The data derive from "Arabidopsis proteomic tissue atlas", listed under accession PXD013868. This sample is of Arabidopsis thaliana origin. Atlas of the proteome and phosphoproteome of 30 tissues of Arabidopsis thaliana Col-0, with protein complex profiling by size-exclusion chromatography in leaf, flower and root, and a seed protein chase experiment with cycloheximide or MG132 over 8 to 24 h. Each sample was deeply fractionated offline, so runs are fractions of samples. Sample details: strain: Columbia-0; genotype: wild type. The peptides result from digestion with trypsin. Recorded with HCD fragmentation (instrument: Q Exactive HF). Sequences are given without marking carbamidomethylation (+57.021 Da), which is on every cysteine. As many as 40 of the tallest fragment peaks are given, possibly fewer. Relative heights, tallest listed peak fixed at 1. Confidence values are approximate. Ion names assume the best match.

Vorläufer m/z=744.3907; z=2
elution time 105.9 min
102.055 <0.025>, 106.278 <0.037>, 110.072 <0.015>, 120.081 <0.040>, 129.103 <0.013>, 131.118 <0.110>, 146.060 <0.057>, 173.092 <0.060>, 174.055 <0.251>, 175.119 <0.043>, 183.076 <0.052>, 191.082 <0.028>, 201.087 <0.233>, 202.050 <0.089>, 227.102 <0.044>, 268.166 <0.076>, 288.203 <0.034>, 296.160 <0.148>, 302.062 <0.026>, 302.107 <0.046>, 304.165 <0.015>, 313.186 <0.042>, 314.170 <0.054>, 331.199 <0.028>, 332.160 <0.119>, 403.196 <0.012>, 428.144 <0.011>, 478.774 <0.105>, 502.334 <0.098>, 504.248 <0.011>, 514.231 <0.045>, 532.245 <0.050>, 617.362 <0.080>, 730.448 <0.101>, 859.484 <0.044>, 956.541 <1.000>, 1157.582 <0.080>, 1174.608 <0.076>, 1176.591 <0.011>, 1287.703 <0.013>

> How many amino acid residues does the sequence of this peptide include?
Peptide length = 12 residues.

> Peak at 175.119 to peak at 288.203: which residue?
The gap is 113.084, which matches leucine or isoleucine (L/I), residue mass 113.084.

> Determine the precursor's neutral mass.
Evaluating 2 × (m/z − 1.00728) gives 1486.767 Da.

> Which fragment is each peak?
[(102.055, "a1"), (173.092, "a2"), (175.119, "y1"), (183.076, "b2-18"), (201.087, "b2"), (227.102, "internal PE"), (288.203, "y2"), (296.160, "b3-18"), (304.165, "internal LW[Dioxidation]-28"), (314.170, "b3"), (332.160, "internal LW[Dioxidation]"), (403.196, "internal ALW[Dioxidation]"), (478.774, "y8^2+"), (502.334, "y4"), (504.248, "a4"), (514.231, "b4-18"), (532.245, "b4"), (617.362, "y5"), (730.448, "y6"), (859.484, "y7"), (956.541, "y8"), (1157.582, "y9-17"), (1174.608, "y9"), (1287.703, "y10")]

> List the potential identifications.
EALW[Dioxidation]PELDTILR, 90%